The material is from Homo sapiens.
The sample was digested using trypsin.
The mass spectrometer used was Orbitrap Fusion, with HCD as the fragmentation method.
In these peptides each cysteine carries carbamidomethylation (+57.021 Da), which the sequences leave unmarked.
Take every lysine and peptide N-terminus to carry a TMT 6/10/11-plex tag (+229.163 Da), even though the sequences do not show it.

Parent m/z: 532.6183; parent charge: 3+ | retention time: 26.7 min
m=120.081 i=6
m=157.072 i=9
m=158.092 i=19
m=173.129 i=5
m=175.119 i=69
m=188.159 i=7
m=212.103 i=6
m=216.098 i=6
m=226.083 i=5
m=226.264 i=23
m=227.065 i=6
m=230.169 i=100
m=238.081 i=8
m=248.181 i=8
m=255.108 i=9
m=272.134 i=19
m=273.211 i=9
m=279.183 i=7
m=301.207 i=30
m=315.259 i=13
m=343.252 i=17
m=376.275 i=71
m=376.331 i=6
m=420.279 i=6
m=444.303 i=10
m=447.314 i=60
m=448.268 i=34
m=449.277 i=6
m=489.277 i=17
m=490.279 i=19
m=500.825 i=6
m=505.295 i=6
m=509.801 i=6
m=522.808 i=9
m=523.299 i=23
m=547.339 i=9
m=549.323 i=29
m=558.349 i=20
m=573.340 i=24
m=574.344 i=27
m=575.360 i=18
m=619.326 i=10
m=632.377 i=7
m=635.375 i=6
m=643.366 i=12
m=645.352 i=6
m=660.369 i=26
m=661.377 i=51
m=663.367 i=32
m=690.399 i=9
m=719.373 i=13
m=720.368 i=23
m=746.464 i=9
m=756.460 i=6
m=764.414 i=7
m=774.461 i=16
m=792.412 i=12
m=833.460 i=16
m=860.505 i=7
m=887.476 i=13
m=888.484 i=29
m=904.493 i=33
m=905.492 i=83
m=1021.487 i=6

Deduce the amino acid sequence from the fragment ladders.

Converting the precursor at m/z 532.6183 (3+) to neutral mass gives 1594.833 Da.

Starting from water plus a proton (19.018), the y series reads from the C-terminus:
y1 376.275: +357.257 = K(+229.16)
y2 447.314: +71.039 = A
y4 690.399: +243.085 = a gap that may be D + Q, or E + N, or G + W (this step gives no order)
MH+ - last y ion: 905.44 = a gap (residues unknown)

b ions: N-terminus first, starting mass one proton (1.007):
b1 301.207: +300.200 = A with the terminal +229.16
b2 448.268: +147.061 = F
b3 549.323: +101.055 = T
b4 663.367: +114.044 = N
b5 792.412: +129.045 = E
b7 1021.487: +229.075 = a gap that may be D + N (this step gives no order)
From the end of the b ladder to the whole peptide (MH+, less water): 556.34 = a gap (residues unknown)

Across the two ladders, b 792.412 to the complement of y 690.399: 114.04 = N
Across the two ladders, b 1021.487 to the complement of y 690.399: 115.04 = D
Across the two ladders, b 1021.487 to the complement of y 447.314: 128.05 = Q

The matching sequence is AFTNENDQAK, which has a calculated mass of 1594.836 Da.

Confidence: 99%
Peak identities:
m/z 120.081: immonium F
m/z 230.169: cleaved tag
m/z 273.211: a1
m/z 301.207: b1
m/z 376.275: y1
m/z 420.279: a2
m/z 447.314: y2
m/z 448.268: b2
m/z 549.323: b3
m/z 558.349: y3-17
m/z 635.375: a4
m/z 645.352: b4-18
m/z 663.367: b4
m/z 690.399: y4
m/z 764.414: a5
m/z 792.412: b5
m/z 1021.487: b7